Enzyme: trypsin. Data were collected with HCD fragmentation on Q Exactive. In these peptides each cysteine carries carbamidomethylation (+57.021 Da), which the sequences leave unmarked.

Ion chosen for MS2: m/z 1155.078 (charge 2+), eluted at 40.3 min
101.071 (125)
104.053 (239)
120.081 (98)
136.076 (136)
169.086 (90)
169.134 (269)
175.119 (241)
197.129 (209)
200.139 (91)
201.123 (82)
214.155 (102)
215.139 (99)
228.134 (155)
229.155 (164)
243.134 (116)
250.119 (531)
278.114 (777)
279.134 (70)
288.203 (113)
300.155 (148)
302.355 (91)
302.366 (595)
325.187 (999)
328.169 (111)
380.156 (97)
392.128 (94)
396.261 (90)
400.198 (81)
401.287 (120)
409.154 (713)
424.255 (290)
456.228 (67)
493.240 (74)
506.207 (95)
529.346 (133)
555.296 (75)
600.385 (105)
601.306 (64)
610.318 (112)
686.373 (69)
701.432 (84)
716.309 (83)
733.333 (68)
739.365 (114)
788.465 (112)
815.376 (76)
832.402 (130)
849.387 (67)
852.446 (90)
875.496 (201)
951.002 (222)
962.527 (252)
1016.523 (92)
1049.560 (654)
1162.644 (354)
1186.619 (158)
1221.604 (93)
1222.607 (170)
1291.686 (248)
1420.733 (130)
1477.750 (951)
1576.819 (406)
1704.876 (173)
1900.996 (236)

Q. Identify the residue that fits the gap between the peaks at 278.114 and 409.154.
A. The gap is 131.040, which matches methionine (M), residue mass 131.040.

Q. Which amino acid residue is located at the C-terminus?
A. Arginine, written R.

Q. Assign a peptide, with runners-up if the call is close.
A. NYMPVQVGEEISSSSTAQIIR (confident)

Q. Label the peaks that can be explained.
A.
101.07 → imm(Q)
104.05 → imm(M)
136.08 → imm(Y)
169.13 → PV-CO internal
175.12 → y1
197.13 → PV internal
200.14 → VQ-CO internal
201.12 → IS internal
215.14 → EI-CO internal
228.13 → VQ internal
243.13 → EI internal
250.12 → a2
278.11 → b2
288.20 → y2
325.19 → PVQ internal
328.17 → MPV internal
392.13 → b3-NH3
401.29 → y3
409.15 → b3
424.26 → PVQV internal
456.23 → MPVQ internal
506.21 → b4
529.35 → y4
600.39 → y5
610.32 → PVQVGE internal
701.43 → y6
716.31 → b6-NH3
733.33 → b6
788.47 → y7
815.38 → b7-NH3
832.40 → b7
875.50 → y8
951.00 → y18++
962.53 → y9
1016.52 → y19++
1049.56 → y10
1162.64 → y11
1291.69 → y12
1420.73 → y13
1477.75 → y14
1576.82 → y15
1704.88 → y16
1901.00 → y18

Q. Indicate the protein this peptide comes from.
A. Outer membrane protein assembly factor BamA (yaeT, A0A378K4Y5), residues 66 to 86 (shared; other genes: 2).

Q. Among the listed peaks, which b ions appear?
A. b2, b3, b4, b6 and b7.